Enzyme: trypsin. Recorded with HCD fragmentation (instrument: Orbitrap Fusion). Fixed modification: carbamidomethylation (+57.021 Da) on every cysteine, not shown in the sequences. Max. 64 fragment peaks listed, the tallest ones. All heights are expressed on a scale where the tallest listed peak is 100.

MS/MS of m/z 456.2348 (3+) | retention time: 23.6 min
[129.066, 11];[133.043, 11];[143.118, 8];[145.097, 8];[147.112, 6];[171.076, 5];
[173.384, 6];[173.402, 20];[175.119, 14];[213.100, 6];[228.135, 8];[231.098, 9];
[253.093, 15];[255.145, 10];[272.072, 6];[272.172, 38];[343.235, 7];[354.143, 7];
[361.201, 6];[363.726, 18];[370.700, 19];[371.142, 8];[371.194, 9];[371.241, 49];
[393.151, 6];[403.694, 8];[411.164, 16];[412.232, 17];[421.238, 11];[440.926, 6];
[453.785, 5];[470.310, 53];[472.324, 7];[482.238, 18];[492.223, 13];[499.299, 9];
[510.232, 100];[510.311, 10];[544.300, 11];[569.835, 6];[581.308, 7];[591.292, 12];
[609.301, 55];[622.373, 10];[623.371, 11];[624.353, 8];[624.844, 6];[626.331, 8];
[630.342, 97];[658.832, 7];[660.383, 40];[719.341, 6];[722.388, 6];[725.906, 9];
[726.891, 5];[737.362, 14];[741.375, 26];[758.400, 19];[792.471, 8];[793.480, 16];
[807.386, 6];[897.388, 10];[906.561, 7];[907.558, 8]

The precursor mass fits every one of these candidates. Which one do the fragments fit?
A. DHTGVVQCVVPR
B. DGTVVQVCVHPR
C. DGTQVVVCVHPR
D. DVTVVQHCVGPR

A, peptide DHTGVVQCVVPR.

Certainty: 99%
Peak labels: 175.12: y_1, 272.17: y_2, 371.24: y_3, 470.31: y_4, 630.34: y_5, 758.40: y_6, 626.33: y_11^2, 253.09: b_2, 354.14: b_3, 411.16: b_4, 510.23: b_5, 609.30: b_6, 737.36: b_7, 897.39: b_8, 255.15: y_2-NH3, 741.38: y_6-NH3, 371.19: y_6-NH3^2, 393.15: b_4-H2O, 492.22: b_5-H2O, 591.29: b_6-H2O, 719.34: b_7-H2O, 482.24: a_5, 581.31: a_6, 228.14: int. VQ, 133.04: imm(C(cam))